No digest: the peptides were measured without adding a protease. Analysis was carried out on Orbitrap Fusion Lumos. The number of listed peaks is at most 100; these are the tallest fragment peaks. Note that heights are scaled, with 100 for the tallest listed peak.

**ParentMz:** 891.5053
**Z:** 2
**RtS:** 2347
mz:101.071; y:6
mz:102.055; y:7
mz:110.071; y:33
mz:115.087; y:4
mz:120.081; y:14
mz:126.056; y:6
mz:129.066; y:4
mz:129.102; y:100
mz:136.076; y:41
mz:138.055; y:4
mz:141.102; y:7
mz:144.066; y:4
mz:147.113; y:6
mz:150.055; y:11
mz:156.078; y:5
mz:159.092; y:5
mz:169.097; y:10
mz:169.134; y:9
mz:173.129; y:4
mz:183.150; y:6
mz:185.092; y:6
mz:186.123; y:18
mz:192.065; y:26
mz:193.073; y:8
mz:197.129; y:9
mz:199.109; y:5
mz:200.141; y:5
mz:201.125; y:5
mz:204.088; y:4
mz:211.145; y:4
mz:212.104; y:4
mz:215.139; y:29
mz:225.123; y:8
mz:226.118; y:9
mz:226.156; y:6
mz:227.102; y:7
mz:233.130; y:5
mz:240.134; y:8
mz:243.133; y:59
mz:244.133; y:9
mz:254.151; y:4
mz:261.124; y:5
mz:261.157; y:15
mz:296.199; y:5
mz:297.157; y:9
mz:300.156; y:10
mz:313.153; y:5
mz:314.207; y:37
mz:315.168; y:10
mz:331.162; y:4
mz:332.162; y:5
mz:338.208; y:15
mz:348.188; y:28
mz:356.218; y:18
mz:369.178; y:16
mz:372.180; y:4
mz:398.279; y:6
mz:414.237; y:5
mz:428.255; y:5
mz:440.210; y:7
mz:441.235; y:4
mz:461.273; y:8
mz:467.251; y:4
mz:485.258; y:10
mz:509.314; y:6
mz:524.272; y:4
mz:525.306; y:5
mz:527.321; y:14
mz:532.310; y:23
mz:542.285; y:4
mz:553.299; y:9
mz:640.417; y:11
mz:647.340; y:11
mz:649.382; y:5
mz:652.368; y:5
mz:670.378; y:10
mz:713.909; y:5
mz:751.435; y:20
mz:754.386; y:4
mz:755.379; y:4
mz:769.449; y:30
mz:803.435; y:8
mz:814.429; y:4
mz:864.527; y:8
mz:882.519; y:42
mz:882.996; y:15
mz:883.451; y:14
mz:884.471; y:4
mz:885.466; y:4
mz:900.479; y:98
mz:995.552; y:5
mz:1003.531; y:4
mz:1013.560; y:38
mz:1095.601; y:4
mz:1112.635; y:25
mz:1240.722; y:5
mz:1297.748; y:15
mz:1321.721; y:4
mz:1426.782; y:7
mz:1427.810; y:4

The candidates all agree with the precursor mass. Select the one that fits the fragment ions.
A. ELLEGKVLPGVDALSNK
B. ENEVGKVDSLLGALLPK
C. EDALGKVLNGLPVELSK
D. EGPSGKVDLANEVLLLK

A
The number of matched b and y ions is 23 for A, 1 for B, 1 for C and 2 for D.

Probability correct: 0.99
Matched peaks: 102.055 [a1] | 129.102 [y1-H2O] | 147.113 [y1] | 173.129 [int(LS-CO)] | 183.150 [int(LP-CO)] | 186.123 [int(GK)] | 201.125 [int(LS)] | 211.145 [int(LP)] | 215.139 [a2] | 225.123 [b2-H2O] | 243.133 [b2] | 244.133 [y2-NH3] | 254.151 [int(PGV)] | 261.157 [y2] | 297.157 [int(EGK-H2O)] | 300.156 [int(LEG)] | 315.168 [int(EGK)] | 331.162 [y3-NH3] | 338.208 [b3-H2O] | 348.188 [y3] | 356.218 [b3] | 369.178 [int(PGVD)] | 398.279 [int(GKVL)] | 414.237 [int(EGKV)] | 461.273 [y4] | 467.251 [b4-H2O] | 485.258 [b4] | 524.272 [b5-H2O] | 532.310 [y5] | 542.285 [b5] | 553.299 [int(PGVDAL)] | 647.340 [y6] | 649.382 [y13(2+)] | 652.368 [b6-H2O] | 670.378 [b6] | 713.909 [y14(2+)] | 751.435 [b7-H2O] | 769.449 [b7] | 803.435 [y8] | 864.527 [b8-H2O] | 882.519 [b8] | 882.996 [p-NH3(2+)] | 883.451 [y9-NH3] | 900.479 [y9] | 995.552 [y10-H2O] | 1013.560 [y10] | 1095.601 [y11-NH3] | 1112.635 [y11] | 1240.722 [y12] | 1297.748 [y13] | 1321.721 [b13] | 1426.782 [y14]